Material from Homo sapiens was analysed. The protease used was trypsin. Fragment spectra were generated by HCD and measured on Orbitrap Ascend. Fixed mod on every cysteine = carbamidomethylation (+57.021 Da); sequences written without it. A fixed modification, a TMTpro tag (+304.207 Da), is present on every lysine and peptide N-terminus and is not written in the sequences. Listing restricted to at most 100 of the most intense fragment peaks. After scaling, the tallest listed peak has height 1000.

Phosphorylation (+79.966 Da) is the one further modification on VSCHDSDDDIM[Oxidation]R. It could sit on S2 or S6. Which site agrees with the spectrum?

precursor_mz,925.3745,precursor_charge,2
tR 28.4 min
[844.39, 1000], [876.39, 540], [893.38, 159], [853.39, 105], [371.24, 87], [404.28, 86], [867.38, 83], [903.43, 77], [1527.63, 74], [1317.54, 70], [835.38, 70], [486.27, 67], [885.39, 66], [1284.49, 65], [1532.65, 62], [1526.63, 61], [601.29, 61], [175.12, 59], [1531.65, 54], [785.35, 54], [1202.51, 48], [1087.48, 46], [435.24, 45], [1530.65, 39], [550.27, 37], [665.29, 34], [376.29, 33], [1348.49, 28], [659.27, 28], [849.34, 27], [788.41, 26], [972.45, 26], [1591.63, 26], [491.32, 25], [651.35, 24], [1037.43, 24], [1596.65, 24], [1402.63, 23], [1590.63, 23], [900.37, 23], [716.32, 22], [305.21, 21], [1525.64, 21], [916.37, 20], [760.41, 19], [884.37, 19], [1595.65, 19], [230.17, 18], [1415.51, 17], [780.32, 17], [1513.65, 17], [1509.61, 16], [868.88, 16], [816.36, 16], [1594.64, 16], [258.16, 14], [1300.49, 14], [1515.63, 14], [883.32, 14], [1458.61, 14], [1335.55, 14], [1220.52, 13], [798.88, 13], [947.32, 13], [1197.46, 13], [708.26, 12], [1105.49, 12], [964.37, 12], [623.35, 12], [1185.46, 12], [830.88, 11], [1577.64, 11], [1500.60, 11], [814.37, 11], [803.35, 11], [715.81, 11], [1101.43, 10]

The assignment to S6 agrees with b2 at 491.32, b4 at 788.41 and b5 at 903.43, while the assignment to S2 does not. Site: S6. Peptide: VSCHDS[Phospho]DDDIM[Oxidation]R.

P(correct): 0.99
Assigned peaks:
y1: 175.12
y3: 435.24
y4: 550.27
y5: 665.29
y6: 780.32
y7: 947.32
b1: 404.28
b2: 491.32
b3: 651.35
b4: 788.41
b5: 903.43
b7: 1185.46
b8: 1300.49
b9: 1415.51
b9^2+: 708.26
y2-CH4SO: 258.16
y3-CH4SO: 371.24
y4-CH4SO: 486.27
y5-CH4SO: 601.29
y6-CH4SO: 716.32
y7-H3PO4: 849.34
y7-CH4SO: 883.32
y8-H3PO4: 964.37
y9-H3PO4: 1101.43
y11-H3PO4: 1348.49
b6-H3PO4: 972.45
b7-H3PO4: 1087.48
b8-H3PO4: 1202.51
b9-H3PO4: 1317.54
b9-H3PO4^2+: 659.27
b10-H3PO4^2+: 715.81
a1: 376.29
a3: 623.35
a4: 760.41
precursor-H3PO4^2+: 876.39
precursor-CH4SO^2+: 893.38
precursor-H2O^2+: 916.37
tag ion: 305.21